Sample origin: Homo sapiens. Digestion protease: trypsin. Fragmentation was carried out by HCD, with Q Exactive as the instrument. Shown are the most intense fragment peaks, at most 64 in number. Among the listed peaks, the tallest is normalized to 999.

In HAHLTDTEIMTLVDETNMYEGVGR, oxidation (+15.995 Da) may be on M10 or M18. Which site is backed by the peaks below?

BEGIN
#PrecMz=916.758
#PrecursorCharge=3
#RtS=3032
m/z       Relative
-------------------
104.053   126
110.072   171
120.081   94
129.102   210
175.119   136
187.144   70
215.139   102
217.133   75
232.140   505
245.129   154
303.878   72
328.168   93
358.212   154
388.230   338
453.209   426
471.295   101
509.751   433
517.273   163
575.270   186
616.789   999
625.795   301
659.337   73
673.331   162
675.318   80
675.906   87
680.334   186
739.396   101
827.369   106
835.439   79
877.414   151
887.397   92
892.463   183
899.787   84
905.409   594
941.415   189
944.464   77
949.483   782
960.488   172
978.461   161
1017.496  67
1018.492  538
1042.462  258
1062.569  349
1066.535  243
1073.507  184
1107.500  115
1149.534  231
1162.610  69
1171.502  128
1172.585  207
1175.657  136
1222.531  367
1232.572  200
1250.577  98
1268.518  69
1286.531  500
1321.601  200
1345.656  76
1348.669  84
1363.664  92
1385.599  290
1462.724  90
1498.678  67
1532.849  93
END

Agreement with b11^2 at 625.795, y11 at 1286.531 and y12 at 1385.599 is found for M18 but not for M10. Assigned site M18: HAHLTDTEIMTLVDETNM[Oxidation]YEGVGR.

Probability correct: 99%
Interpreted peaks:
ion	m/z
Imm-M	104.053
Imm-H	110.072
y1	175.119
LT-28 internal	187.144
LT internal	215.139
y2	232.140
y4	388.230
b8^2	453.209
b9^2	509.751
y5	517.273
b10^2	575.270
b11-18^2	616.789
b11^2	625.795
b12-18^2	673.331
b6	675.318
y6	680.334
y7	827.369
a8	877.414
b8-18	887.397
b8	905.409
y8	941.415
y9-64	978.461
b9	1018.492
y9	1042.462
b19-18^2	1107.500
b10	1149.534
y10	1171.502
y11-64	1222.531
b11-18	1232.572
b11	1250.577
y11-18	1268.518
y11	1286.531
y12-64	1321.601
b12-18	1345.656
b12	1363.664
y12	1385.599
b13	1462.724
y13	1498.678